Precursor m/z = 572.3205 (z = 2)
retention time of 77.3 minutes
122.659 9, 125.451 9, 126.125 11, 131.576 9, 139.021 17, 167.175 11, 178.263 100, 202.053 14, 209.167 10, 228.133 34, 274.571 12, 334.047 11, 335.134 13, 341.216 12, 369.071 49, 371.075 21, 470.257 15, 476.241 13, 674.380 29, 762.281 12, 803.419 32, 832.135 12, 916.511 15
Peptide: (+43.01)-ALLEVVQSGGK
Confidence: low
Peak identities: 228.133 = b2+; 341.216 = b3+; 470.257 = b4+; 476.241 = y5+; 674.380 = y7+; 803.419 = y8+; 916.511 = y9+

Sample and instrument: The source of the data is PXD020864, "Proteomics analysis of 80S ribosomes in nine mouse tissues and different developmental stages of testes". The sample material stems from Mus musculus. Experimental condition: material: brain; time: adult; extract: 80S ribosome (monosome) proteins. Proteins were digested with trypsin. Tandem mass spectra were obtained on Orbitrap Fusion Lumos by means of HCD fragmentation.